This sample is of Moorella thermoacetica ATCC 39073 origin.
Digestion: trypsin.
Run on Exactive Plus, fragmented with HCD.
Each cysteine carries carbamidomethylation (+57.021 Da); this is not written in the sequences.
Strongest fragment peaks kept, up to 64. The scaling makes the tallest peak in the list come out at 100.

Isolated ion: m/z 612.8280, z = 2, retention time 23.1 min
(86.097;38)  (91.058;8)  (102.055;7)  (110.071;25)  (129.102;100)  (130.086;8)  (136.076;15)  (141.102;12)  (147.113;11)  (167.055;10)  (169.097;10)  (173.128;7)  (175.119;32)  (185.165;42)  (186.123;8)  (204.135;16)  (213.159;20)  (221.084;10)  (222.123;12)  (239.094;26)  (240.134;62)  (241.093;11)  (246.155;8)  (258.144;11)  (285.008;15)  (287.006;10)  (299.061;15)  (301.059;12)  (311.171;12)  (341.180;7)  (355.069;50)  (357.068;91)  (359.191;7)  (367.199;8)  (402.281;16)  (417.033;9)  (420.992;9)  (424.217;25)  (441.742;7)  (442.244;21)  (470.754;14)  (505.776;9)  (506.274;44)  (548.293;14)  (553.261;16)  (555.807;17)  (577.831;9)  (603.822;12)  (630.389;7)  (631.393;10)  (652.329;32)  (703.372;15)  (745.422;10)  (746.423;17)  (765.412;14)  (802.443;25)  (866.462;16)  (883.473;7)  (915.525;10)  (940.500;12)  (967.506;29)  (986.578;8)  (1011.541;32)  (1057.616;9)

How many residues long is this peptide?
Length: 11 residues.

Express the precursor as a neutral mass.
1223.641 Da = 2 × (m/z − 1.00728).

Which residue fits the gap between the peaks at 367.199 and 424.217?
The separation is 57.018, consistent with glycine (G) at residue mass 57.021.

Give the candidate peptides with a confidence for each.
{"EKTTIVEGYGK": "99%"}

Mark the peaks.
129.102: y1-H2O | 240.134: b2-H2O | 86.097: Imm-L/I | 652.329: y6 | 967.506: y9 | 424.217: y4 | 866.462: y8 | 553.261: y5 | 204.135: y2 | 136.076: Imm-Y | 765.412: y7 | 603.822: parent-H2O++ | 147.113: y1 | 258.144: b2 | 130.086: y1-NH3 | 186.123: y2-H2O | 367.199: y3 | 359.191: b3 | 341.180: b3-H2O | 102.055: a1

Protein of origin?
Chaperonin GroEL 1 (groEL1, Q2RL13), residues 327 to 337 (shared; other genes: 1).